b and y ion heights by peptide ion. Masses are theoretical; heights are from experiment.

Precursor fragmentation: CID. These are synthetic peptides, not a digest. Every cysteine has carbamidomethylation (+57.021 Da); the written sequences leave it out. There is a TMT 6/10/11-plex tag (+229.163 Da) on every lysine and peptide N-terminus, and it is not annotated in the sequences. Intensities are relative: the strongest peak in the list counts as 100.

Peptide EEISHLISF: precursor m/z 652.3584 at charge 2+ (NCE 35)
mz: 253.118, int: 1 y2
mz: 366.202, int: 1 y3
mz: 413.219, int: 55 b5^2
mz: 469.761, int: 100 b6^2
mz: 488.255, int: 2 b2
mz: 526.303, int: 74 b7^2
mz: 569.819, int: 37 b8^2
mz: 601.339, int: 3 b3
mz: 616.345, int: 1 y5
mz: 688.371, int: 8 b4
mz: 825.430, int: 11 b5
mz: 938.514, int: 8 b6
mz: 1051.599, int: 1 b7

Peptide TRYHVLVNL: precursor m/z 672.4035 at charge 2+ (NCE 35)
mz: 246.145, int: 1 y2
mz: 345.213, int: 1 y3
mz: 394.224, int: 5 b4^2
mz: 443.758, int: 19 b5^2
mz: 487.319, int: 2 b2
mz: 500.301, int: 53 b6^2
mz: 507.298, int: 1 y8^2
mz: 549.835, int: 64 b7^2
mz: 557.366, int: 3 y5
mz: 606.856, int: 100 b8^2
mz: 650.382, int: 13 b3
mz: 787.441, int: 5 b4
mz: 886.510, int: 5 b5
mz: 999.594, int: 4 b6
mz: 1098.662, int: 5 b7

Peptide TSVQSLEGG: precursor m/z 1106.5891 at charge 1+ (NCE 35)
mz: 331.218, int: 3 b1
mz: 418.250, int: 7 b2
mz: 517.318, int: 14 b3
mz: 590.278, int: 2 y6
mz: 645.377, int: 31 b4
mz: 689.346, int: 1 y7
mz: 732.409, int: 32 b5
mz: 845.493, int: 37 b6
mz: 974.536, int: 100 b7
mz: 1031.557, int: 35 b8

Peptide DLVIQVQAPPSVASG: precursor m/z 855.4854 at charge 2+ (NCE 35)
mz: 458.281, int: 3 b2
mz: 517.262, int: 1 y6
mz: 557.350, int: 5 b3
mz: 614.314, int: 81 y7
mz: 670.434, int: 14 b4
mz: 685.352, int: 19 y8
mz: 798.492, int: 10 b5
mz: 813.410, int: 14 y9
mz: 897.561, int: 13 b6
mz: 912.479, int: 8 y10
mz: 1025.619, int: 24 b7
mz: 1040.537, int: 8 y11
mz: 1096.656, int: 100 b8
mz: 1153.621, int: 6 y12
mz: 1252.690, int: 3 y13